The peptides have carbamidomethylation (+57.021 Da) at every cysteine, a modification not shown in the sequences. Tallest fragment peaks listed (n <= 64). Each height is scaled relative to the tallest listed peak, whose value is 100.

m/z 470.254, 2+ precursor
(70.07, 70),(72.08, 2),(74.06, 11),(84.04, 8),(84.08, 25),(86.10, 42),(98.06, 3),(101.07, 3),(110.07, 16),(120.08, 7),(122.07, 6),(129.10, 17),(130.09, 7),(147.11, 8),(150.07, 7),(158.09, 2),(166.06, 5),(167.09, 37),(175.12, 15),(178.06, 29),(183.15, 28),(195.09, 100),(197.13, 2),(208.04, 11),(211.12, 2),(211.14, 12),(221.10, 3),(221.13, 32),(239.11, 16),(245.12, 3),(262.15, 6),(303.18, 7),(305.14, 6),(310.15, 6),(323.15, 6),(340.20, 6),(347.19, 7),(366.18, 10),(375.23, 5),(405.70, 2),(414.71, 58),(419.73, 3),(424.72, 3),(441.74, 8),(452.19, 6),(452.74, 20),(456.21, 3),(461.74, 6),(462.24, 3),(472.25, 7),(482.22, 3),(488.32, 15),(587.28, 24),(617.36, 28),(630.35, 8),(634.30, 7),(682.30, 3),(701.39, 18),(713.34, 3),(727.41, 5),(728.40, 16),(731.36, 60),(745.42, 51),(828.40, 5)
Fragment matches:
* 84.04 = Imm-E-H2O
* 86.10 = Imm-L/I
* 101.07 = Imm-Q
* 110.07 = Imm-H
* 158.09 = y1-NH3
* 167.09 = a2
* 175.12 = y1
* 195.09 = b2
* 245.12 = y2-NH3
* 262.15 = y2
* 305.14 = b3-H2O
* 323.15 = b3
* 375.23 = y3
* 441.74 = y7²⁺
* 452.19 = b4
* 461.74 = precursor-NH3²⁺
* 488.32 = y4
* 617.36 = y5
* 727.41 = y6-H2O
* 728.40 = y6-NH3
* 745.42 = y6
Peptide call: GHQELISR
Reliability: 99%
PTMs: none
Molecular formula: C39H66N14O13
Matched intensity: 40%
From protein: Riboflavin biosynthesis protein (RAM_32420, A0A9R0P275)
Protein positions: 13-20
Organism: Amycolatopsis mediterranei
Stretches of unproven order: none
Probably co-isolated: THAVLDAGR (2+, m/z 470.25): b2 239.11, y3 303.18, b3 310.15, y6 630.35, y7 701.39

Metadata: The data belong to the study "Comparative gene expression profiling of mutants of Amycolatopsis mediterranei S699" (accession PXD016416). Origin (species): Amycolatopsis mediterranei S699. Sample conditions: material: cells. Proteins were proteolysed with trypsin. The spectra were recorded on Q Exactive.